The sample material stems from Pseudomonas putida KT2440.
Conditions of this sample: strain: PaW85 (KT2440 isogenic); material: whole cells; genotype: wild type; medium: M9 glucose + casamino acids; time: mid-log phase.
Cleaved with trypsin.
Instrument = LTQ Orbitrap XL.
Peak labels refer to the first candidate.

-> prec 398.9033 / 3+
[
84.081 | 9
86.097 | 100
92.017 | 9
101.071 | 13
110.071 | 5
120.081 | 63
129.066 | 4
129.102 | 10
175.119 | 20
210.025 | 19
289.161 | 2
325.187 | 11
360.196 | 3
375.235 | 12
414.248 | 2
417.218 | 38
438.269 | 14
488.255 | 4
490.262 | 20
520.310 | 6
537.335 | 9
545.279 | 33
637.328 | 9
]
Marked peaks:
m/z 175.119: y1
m/z 289.161: y2
m/z 360.196: y3
m/z 417.218: y4
m/z 488.255: y5
m/z 545.279: y6
m/z 325.187: b3
m/z 438.269: b4
m/z 537.335: b5
m/z 520.310: b5-NH3
m/z 101.071: int(GA-CO)
m/z 129.066: int(GA)
m/z 86.097: immonium L/I
Peptide call: NPILVIGAGANR - 0.99
Mods: none
Chemical formula: C52H91N17O15
Bonds covered: 9 of 11
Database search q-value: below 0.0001
Protein: Acetolactate synthase (PP_1157, Q877U6)
Residues: 199-210
Precursor neutral mass: 1193.688 Da
Order taken from the database: N1-I3